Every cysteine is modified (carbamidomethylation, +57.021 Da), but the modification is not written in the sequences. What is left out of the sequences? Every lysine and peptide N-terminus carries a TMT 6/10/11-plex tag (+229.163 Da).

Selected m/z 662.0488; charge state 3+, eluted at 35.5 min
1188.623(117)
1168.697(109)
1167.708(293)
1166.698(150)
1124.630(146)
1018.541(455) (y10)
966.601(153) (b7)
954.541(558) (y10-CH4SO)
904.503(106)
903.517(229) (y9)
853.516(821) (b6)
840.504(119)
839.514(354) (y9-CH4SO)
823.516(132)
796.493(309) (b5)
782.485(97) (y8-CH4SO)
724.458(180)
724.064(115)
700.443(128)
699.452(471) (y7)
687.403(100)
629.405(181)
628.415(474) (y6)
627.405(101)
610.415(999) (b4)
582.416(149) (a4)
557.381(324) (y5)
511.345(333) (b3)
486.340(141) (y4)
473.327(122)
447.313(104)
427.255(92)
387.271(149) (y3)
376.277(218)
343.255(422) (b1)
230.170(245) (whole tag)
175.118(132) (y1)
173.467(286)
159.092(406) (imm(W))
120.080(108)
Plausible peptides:
1. IPAVWGIDGM(ox)AAAVVLR, probability 0.99
Formula: C88[13C]4H151N22[15N]O23S
Theoretical neutral mass: 1983.1178 Da
Precursor error: +3.4 ppm
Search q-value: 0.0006
Order not shown by the fragments: P2-A3, G9-M10, V15-L16

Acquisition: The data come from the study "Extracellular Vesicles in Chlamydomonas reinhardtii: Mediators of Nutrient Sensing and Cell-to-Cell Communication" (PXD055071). In terms of species, the sample is from Chlamydomonas reinhardtii. Recorded for this sample: material: extracellular vesicles from culture medium. The peptides come from proteins digested with trypsin. Mass spectrometer Orbitrap Fusion, fragmentation HCD.